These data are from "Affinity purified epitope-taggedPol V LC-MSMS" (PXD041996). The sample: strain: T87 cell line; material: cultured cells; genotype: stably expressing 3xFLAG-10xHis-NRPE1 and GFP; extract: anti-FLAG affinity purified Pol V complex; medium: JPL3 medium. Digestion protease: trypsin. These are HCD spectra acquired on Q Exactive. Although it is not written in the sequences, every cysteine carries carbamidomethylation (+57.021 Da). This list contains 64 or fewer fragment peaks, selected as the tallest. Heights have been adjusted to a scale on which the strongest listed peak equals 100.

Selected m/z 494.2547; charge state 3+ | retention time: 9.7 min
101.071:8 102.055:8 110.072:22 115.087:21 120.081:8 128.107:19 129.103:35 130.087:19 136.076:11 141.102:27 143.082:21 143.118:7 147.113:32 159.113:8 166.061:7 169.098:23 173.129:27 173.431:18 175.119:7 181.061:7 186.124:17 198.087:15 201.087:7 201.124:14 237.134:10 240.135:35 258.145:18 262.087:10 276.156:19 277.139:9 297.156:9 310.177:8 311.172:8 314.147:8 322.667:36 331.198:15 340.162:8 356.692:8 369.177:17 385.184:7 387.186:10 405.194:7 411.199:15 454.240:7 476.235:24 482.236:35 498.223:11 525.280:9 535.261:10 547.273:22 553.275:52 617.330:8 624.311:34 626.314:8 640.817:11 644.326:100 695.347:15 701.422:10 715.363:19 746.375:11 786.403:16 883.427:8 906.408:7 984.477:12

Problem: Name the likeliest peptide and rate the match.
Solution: AAPAAGGGAAAAPAAEEK
P(correct): 0.99

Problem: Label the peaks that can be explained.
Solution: 644.326 (y6), 553.275 (b8), 322.667 (y6++), 129.103 (y1-H2O), 240.135 (b3), 624.311 (b9), 147.113 (y1), 141.102 (internal AP-CO), 476.235 (y4), 169.098 (internal AP), 547.273 (y5), 115.087 (a2), 143.082 (b2), 276.156 (y2), 130.087 (y1-NH3), 715.363 (y7), 258.145 (y2-H2O), 369.177 (internal PAAE), 786.403 (y8), 695.347 (b10), 411.199 (internal PAAGGG), 498.223 (internal PAAEE), 387.186 (y3-H2O), 535.261 (b8-H2O), 297.156 (internal PAAG), 525.280 (a8), 311.172 (b4), 626.314 (y6-H2O), 102.055 (imm. E), 201.087 (internal AE)